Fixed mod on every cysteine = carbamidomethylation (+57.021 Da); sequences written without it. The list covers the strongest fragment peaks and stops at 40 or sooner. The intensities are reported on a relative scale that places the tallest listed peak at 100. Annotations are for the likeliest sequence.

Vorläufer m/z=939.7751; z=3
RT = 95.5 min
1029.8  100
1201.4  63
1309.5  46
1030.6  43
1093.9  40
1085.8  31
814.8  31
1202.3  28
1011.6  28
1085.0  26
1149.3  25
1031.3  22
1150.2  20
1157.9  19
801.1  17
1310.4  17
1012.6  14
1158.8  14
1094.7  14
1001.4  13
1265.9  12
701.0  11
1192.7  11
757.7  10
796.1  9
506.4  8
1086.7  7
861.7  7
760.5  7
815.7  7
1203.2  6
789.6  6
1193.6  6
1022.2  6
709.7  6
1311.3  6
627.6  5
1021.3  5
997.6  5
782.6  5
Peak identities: y9 1011.6 | y9++ 506.4 | y11++ +NQ 627.6 | y12++ +M(ox) 701.0 | y13++ +I 757.7 | y14++ +N 814.8 | y17++ +EML 1001.4 | y18++ +G 1029.8 | y19++ +Q 1093.9 | y20++ +Q 1157.9 | y21++ +S 1201.4 | y21+++ 801.1 | y22++ +E 1265.9 | y23++ +S 1309.5 | b7 760.5 | b13++ 709.7 | y9 isotope 1012.6
Potential peptides:
- SLSESQQGEMLNIM(ox)NQPSLHDSVEK [0.95]
Modified residues: oxidation on M14
Chemical formula: C115H189N33O45S2
Calculated mass: 2816.2957 Da

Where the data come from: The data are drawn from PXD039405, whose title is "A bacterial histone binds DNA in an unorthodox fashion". The sample was digested using trypsin. Method used for fragmentation: CID. Fragments were measured at unit resolution, so match them within 0.5 m/z.